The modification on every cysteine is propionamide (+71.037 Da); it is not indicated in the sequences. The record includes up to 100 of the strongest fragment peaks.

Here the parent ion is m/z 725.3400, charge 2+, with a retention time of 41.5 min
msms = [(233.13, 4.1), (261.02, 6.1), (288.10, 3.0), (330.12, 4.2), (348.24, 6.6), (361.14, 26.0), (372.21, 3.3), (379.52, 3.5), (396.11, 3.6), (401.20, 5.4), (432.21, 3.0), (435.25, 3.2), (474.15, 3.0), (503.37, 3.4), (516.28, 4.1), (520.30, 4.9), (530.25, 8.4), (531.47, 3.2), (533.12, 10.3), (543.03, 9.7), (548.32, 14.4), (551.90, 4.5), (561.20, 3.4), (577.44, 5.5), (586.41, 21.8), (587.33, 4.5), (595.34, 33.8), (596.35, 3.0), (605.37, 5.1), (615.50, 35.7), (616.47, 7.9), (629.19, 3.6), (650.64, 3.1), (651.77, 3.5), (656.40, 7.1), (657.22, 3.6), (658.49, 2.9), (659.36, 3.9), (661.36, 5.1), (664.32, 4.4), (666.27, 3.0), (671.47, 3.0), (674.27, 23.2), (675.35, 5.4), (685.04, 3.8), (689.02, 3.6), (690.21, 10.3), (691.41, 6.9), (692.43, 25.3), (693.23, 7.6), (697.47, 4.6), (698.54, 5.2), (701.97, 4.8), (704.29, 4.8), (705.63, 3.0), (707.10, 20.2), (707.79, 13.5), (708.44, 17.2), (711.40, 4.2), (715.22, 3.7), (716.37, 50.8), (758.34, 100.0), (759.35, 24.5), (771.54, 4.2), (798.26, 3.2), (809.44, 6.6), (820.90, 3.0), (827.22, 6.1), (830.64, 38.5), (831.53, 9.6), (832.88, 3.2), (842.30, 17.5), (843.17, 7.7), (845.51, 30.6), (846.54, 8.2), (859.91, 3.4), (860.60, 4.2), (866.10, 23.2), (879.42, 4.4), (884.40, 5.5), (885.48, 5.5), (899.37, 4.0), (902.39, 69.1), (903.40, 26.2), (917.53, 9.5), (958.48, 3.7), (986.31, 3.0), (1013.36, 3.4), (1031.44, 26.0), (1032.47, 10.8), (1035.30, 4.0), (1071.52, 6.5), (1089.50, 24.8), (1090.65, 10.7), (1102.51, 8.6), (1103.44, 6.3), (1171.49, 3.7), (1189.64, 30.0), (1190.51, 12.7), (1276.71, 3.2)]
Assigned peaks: y2 at 361.14, y4 at 533.12, y5 at 661.36, y6 at 758.34, y7 at 845.51, y8 at 902.39, y9 at 1031.44, y10 at 1102.51, y11 at 1189.64, y11²⁺ at 595.34, b3 at 348.24, b5 at 548.32, b6 at 605.37, b7 at 692.43, b9 at 917.53, b11 at 1089.50, y8-H2O at 884.40, y9-H2O at 1013.36, y11-H2O at 1171.49, y11-H2O²⁺ at 586.41, b3-H2O at 330.12, b4-H2O at 401.20, b5-H2O at 530.25, b7-H2O at 674.27, b9-H2O at 899.37, b11-H2O at 1071.52, a2 at 233.13, a5 at 520.30, a7 at 664.32, precursor-H2O²⁺ at 716.37, b7-H2O 13C at 675.35, b7 13C at 693.23, y6 13C at 759.35, y7 13C at 846.54, y8 13C at 903.40, y9 13C at 1032.47, b11 13C at 1090.65, y10 13C at 1103.44, y11 13C at 1190.51
Best candidate: FLSAEGSPQGDWR - secure, 99%
Modified residues: none | Mass error: -2.1 ppm | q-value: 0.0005 | Residues whose order the peaks leave open: F1-L2, G10-D11, W12-R13

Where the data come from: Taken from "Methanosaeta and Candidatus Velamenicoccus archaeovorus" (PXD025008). Conditions of this sample: run type: fraction series; organism: Methanosaeta and Candidatus Velamenicoccus archaeovorus (enrichment culture); material: cells; medium: methanogenic medium with limonene as carbon source; fraction: gel slice 01. The peptides result from digestion with trypsin. Setup: LTQ Orbitrap Velos, CID. Fragments were measured at unit resolution, so match them within 0.5 m/z.